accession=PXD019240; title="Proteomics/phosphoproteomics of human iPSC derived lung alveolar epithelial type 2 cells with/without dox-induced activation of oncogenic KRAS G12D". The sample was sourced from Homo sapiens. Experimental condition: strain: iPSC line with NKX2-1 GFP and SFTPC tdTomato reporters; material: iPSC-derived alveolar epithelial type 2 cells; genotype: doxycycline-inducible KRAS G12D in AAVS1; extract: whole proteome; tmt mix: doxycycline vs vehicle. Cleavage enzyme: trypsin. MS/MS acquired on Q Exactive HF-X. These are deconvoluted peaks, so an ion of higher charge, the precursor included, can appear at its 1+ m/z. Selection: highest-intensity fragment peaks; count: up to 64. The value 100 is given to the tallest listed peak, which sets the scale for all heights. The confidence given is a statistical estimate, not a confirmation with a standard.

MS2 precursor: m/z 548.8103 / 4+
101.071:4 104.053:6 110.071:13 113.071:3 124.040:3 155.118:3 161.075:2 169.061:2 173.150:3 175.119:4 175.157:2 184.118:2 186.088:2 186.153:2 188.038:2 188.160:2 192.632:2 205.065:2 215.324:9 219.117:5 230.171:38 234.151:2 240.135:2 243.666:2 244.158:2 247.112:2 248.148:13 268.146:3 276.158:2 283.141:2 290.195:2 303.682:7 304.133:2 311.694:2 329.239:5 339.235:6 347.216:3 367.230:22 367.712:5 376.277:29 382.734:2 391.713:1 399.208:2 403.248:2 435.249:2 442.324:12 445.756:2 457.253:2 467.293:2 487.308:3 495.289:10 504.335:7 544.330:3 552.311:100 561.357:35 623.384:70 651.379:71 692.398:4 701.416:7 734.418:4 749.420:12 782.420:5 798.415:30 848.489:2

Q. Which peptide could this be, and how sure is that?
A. (tmt)-VLHNAQEVEK(tmt)EPGQR (98%)

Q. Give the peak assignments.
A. 552.31: b8-NH3++, 230.17: cleaved tag, 798.42: y12-H2O++, 110.07: immonium H, 442.32: b2, 329.24: b1, 175.12: y1, 101.07: immonium Q, 347.22: b4++, 290.20: b3++, 283.14: internal-PGQ, 457.25: y4, 382.73: b5++

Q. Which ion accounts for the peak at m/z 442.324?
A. The m/z 442.324 peak is b2, meaning the first 2 residues (VL), charge 1+.

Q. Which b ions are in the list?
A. b1, b2, b3, b4 and b5.

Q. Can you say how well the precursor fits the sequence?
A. Expected m/z 548.8102; deviation +0.3 ppm.

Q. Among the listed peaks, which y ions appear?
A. y1 and y4.